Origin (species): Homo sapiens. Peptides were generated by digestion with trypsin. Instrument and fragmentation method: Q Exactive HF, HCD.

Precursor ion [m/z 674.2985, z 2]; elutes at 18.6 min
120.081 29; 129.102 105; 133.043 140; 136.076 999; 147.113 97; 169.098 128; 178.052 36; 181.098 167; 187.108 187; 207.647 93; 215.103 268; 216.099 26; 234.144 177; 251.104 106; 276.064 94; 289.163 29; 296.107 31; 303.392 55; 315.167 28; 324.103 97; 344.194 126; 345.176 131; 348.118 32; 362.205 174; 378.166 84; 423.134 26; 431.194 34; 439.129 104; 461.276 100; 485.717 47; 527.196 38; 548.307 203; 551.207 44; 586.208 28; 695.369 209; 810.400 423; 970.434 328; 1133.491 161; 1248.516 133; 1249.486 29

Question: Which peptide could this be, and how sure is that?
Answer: VDYC[Carbamidomethyl]DFSVQSK (99%)

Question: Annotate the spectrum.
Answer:
120.08  imm. F
129.10  y1-H2O
133.04  imm. C(cam)
136.08  imm. Y
147.11  y1
187.11  a2
215.10  b2
216.10  internal QS
234.14  y2
276.06  internal C[Carbamidomethyl]D
296.11  internal YC[Carbamidomethyl]-CO
315.17  internal SVQ
324.10  internal YC[Carbamidomethyl]
344.19  y3-H2O
345.18  y3-NH3
362.21  y3
378.17  b3
423.13  internal C[Carbamidomethyl]DF
439.13  internal DYC[Carbamidomethyl]
461.28  y4
485.72  y8²⁺
548.31  y5
695.37  y6
810.40  y7
970.43  y8
1133.49  y9
1248.52  y10

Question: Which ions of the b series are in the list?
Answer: b2 and b3.

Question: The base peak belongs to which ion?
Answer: The peak at m/z 136.076 is the ion imm. Y, which here means the immonium ion of tyrosine.

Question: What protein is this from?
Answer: Gamma-butyrobetaine dioxygenase (BBOX1, O75936), residues 264 to 274.